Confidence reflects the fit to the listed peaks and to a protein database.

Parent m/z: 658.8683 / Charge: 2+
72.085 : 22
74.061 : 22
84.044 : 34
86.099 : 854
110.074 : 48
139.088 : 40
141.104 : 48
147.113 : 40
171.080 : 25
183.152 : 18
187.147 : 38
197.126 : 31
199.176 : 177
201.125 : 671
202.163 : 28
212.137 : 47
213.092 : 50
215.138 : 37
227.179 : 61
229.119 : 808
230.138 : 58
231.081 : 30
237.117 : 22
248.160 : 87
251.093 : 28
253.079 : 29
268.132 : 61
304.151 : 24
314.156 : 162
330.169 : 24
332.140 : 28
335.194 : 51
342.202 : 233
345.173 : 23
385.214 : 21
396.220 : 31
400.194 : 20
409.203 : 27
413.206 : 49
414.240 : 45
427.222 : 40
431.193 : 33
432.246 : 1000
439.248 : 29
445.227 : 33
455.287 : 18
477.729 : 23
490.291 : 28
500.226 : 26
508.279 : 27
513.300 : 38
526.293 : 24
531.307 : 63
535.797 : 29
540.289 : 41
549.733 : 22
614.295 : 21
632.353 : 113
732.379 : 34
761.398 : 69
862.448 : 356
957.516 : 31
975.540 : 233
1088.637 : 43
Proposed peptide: DLIITETVPSTK - confident, 99%
Elemental formula: C58H101N13O21
Error: -1.1 ppm
Protein match: Uncharacterized protein LOC107964304 (107964304, A0A7M7M462)
Protein's organism: Apis mellifera
Measured neutral mass: 1315.722 Da
Order not fixed by the main ion series: D1-L2
Peaks accounted for:
T immonium 74.061
E-18 immonium 84.044
L/I immonium 86.099
y1 147.113
int IT-28 187.147
int VP 197.126
a2 201.125
int IT 215.138
int LI 227.179
b2 229.119
y2 248.160
int ETV 330.169
int TET 332.140
y3 335.194
b3 342.202
int TVPS 385.214
y4-18 414.240
int ETVP 427.222
y4 432.246
int ITET 445.227
b4 455.287
y5-18 513.300
y5 531.307
y10-18^2 535.797
y6 632.353
y7 761.398
y8 862.448
y9-18 957.516
y9 975.540
y10 1088.637

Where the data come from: The origin of the sample is Apis mellifera. Experimental condition: material: sperm; time: adult male, 2-3 weeks after emergence; method: MudPIT, strong cation exchange then C18, Agilent QTOF. Digestion protease: trypsin.